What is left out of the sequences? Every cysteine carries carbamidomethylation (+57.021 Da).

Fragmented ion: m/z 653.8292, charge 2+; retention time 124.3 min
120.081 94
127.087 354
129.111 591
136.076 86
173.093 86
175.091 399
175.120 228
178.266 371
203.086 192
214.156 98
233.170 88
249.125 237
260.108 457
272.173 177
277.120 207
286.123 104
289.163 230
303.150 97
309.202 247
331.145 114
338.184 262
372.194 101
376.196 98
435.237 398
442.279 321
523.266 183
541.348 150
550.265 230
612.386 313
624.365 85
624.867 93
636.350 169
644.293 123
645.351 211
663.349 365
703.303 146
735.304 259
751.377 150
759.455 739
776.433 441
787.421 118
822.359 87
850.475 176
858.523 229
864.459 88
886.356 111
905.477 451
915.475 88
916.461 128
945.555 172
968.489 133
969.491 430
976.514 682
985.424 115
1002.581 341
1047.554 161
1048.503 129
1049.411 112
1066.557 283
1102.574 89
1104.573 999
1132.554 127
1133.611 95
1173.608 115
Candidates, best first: {"AMGAAELLDYPR": "99%"}
Mods: none | Formula: C57H91N15O18S | Monoisotopic mass: 1305.6387 Da | Mass error: +3.9 ppm | Backbone bonds with an ion: 10 of 11 | Precursor neutral mass: 1305.644 Da | Residues whose order the peaks leave open: A1-M2
Assignments:
mz,ion
136.076,immonium Y
175.091,a2
175.120,y1
203.086,b2
260.108,b3
272.173,y2
303.150,a4
331.145,b4
435.237,y3
550.265,y4
663.349,y5
776.433,y6
905.477,y7
976.514,y8
1047.554,y9
1104.573,y10
Probably co-isolated: ATMGSVFAVPVAR, 2+, precursor 653.36. Ions: b2 173.093, y4 442.279, y5 541.348, y6 612.386, y7 759.455, y8 858.523, y9 945.555, y10 1002.581

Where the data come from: Taxon: Rhizobium etli CFN 42. The sample: strain: CFN42; material: bacteroids from root nodules; setting: symbiosis with Phaseolus vulgaris; time: 18 days post-inoculation. Digestion: trypsin. The fragmentation method was HCD, and the measurements were made on LTQ.